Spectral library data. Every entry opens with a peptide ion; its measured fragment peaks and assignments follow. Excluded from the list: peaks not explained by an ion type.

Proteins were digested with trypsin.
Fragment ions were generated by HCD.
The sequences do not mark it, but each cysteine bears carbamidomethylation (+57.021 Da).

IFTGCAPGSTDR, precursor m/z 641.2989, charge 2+
```
[632.30, 100] y6
[1021.44, 65] y10
[120.08, 64] imm(F)
[233.17, 62] a2
[920.39, 38] y9
[175.12, 31] y1
[261.16, 31] b2
[703.34, 28] y7
[133.04, 14] imm(C(cam))
[319.11, 9] internal-TGC
[249.12, 8] internal-FT
[1168.51, 7] y11
[576.25, 7] y11-H2O++ iso1
[535.25, 6] y5
[615.27, 6] y6-NH3
[316.65, 6] y6++
[575.75, 6] y11-H2O++
[221.13, 5] internal-FT-CO
[362.21, 5] b3
[218.06, 4] internal-GC
[390.15, 4] internal-TGCA
[458.19, 3] internal-PGSTD
[478.23, 3] y4
[159.08, 3] internal-TG
[289.10, 3] internal-GCA
[391.19, 3] y3
```
Confidence: 99%

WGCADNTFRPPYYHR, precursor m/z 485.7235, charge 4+
```
[159.09, 100] imm(W)
[832.41, 51] y6
[175.12, 51] y1
[568.30, 43] y8++
[475.24, 37] y3
[618.82, 34] y9++
[676.34, 31] y10++ iso1
[768.87, 30] y12++
[675.84, 30] y10++
[733.35, 26] y11++
[136.08, 25] imm(Y)
[667.33, 22] y10-NH3++
[312.18, 21] y2
[494.76, 19] y7++
[724.84, 19] y11-NH3++
[760.36, 17] y12-NH3++
[735.36, 14] y5
[416.71, 13] y6++
[218.06, 13] internal-GC
[638.30, 10] y4
[666.83, 9] y10-H2O++
[304.18, 9] internal-FR
[724.34, 9] y11-H2O++
[546.23, 8] b9-NH3++
```
Confidence: 99%

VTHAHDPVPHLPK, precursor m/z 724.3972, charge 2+
```
[244.17, 100] y2
[235.12, 46] internal-PH
[110.07, 45] imm(H)
[338.18, 37] b3
[857.43, 35] b8
[661.30, 35] b6
[147.11, 33] y1
[129.10, 32] y1-H2O
[546.27, 32] b5
[173.13, 20] a2
[591.36, 20] y5
[787.47, 20] y7
[207.12, 20] internal-PH-CO
[409.22, 19] b4
[1204.60, 18] b11
[348.20, 14] internal-PHL
[209.10, 13] internal-HA
[130.09, 13] y1-NH3
[226.15, 13] y2-H2O
[902.50, 13] y8
[320.17, 9] b3-H2O
```
Confidence: 99%

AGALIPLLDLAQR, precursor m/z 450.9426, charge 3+
```
[602.33, 100] y5
[487.30, 85] y4
[313.19, 70] b4
[374.21, 68] y3
[715.41, 65] y6
[200.10, 52] b3
[285.19, 42] a4
[175.12, 41] y1
[183.15, 35] internal-IP-CO
[426.27, 35] b5
[211.14, 35] internal-IP
[129.07, 29] b2
[523.32, 28] b6
[439.26, 27] internal-PLLD
[242.15, 25] internal-GAL
[398.28, 23] a5
[201.12, 22] internal-LD-CO
[229.12, 20] internal-LD
[925.55, 19] y8
[286.15, 17] y2-NH3
[303.18, 16] y2
[828.49, 13] y7
[495.33, 13] a6
[101.07, 12] a2
[199.18, 10] internal-LI-CO
[185.13, 9] internal-AL
[157.13, 9] internal-AL-CO
[324.23, 9] internal-LIP
[357.19, 8] y3-NH3
[463.28, 8] y8++
[112.09, 7] imm(R-NH3)
[355.23, 7] internal-GALI
[585.30, 7] y5-NH3
[636.41, 6] b7
[227.18, 6] internal-LI
[342.21, 5] internal-LLD
[698.38, 4] y6-NH3
[697.40, 4] y6-H2O
[470.27, 4] y4-NH3
```
Confidence: 99%

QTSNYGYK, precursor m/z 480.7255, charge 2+
```
[147.11, 100] y1
[136.08, 92] imm(Y)
[129.10, 81] y1-H2O
[130.09, 61] y1-NH3
[471.72, 60] p-H2O++
[84.05, 59] imm(Q-NH3)
[84.08, 58] imm(K-NH3)
[367.20, 54] y3
[731.33, 40] y6
[101.07, 39] a1
[530.26, 31] y4
[310.18, 30] y2
[633.26, 28] b6-H2O
[87.06, 24] imm(N)
[74.06, 20] imm(T)
[213.09, 19] b2-NH3
[202.08, 17] internal-SN
[644.30, 17] y5
[413.18, 16] b4-H2O
[212.10, 14] b2-H2O
[714.32, 11] y6-NH3
[832.38, 9] y7
[202.12, 7] a2
[414.17, 7] b4-NH3
[627.28, 7] y5-NH3
[230.11, 7] b2
[422.17, 6] internal-SNYG
```
Confidence: 99%